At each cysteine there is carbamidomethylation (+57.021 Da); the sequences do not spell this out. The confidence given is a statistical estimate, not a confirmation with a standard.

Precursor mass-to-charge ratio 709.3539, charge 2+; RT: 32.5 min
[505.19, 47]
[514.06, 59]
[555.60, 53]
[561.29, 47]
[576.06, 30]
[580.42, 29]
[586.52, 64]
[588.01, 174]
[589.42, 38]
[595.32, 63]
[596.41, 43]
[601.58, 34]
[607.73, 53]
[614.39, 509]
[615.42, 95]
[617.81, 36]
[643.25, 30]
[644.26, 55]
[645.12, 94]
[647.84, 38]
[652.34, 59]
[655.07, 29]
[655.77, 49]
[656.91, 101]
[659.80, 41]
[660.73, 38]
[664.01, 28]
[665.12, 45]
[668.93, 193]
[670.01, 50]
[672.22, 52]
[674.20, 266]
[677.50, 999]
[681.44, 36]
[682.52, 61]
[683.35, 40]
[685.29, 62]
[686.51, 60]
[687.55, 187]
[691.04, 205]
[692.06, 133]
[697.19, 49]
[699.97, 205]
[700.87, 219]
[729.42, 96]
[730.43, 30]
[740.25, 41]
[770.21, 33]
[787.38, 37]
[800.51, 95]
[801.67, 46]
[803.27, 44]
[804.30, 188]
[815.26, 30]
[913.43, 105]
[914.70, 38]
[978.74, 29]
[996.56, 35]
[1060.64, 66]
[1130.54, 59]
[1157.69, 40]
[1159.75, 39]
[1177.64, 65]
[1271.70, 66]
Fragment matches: y5 = 614.39; y6 +D = 729.42; y7 +A = 800.51; y8 +L = 913.43; y9 +M[Oxidation] = 1060.64; y10²⁺ +N = 588.01; b4 = 505.19; b7 +LAD = 804.30; b11 = 1271.70; y10-NH3 = 1157.69; b6-NH3 = 672.22; b7-NH3 = 787.38; y5 iso1 = 615.42; y6 iso1 = 730.43; y7 iso1 = 801.67
Putative IDs: {"NENM[Oxidation]LADPEKLK": 0.99}
Modified residues: oxidation on M4; Elemental formula: C59H100N16O22S; Theoretical neutral mass: 1416.6919 Da; Intensity explained: 28%; Bond coverage: 7 of 11; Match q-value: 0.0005; Protein match: Leucine--tRNA ligase (leuS, A6QHU1); Position in protein: 509-520; Protein's organism: Staphylococcus aureus; Measured neutral mass: 1416.693 Da; Order not fixed by the main ion series: N1-E2, P8-L11

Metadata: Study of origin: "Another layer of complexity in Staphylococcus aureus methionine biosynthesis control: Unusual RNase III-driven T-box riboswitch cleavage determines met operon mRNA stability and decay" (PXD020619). Species: Staphylococcus aureus subsp. aureus str. Newman. Experimental condition: strain: Newman; material: cells; medium: chemically defined medium without methionine; treatment: methionine addition after methionine deprivation; dose: 10 mM methionine; time: 60 min after methionine addition; method: Orbitrap Elite, label-free. The peptides result from digestion with trypsin. Tandem mass spectra were obtained by CID. Low-resolution MS/MS; allow 0.5 m/z on fragment masses.